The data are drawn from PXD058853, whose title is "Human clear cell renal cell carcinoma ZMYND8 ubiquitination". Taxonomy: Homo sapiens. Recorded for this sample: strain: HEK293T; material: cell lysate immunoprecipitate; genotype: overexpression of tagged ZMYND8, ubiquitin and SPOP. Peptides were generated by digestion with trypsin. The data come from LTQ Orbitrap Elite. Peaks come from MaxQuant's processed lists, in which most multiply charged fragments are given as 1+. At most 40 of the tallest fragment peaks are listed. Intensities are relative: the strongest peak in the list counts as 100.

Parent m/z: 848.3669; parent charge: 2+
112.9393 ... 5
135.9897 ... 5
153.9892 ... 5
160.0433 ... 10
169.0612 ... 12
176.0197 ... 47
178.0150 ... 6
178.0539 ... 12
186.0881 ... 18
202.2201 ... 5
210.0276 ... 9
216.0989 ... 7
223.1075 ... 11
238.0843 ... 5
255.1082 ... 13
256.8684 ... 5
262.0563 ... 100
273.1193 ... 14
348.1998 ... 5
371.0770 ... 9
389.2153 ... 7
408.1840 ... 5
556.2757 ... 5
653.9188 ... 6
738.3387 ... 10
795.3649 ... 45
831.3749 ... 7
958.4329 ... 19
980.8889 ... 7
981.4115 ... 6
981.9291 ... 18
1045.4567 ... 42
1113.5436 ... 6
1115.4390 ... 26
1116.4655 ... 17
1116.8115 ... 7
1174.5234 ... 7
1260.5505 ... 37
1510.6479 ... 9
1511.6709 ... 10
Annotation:
mz,ion
738.3387,y7
1510.6479,y13
186.0881,b2 +QG
1260.5505,b11
169.0612,b2-NH3
1115.4390,b10-NH3
Putative peptide: QGYPEGYYSSKSGWS - very low, 35%; alternatively something else - medium, 65%
Observed mass: 1694.719 Da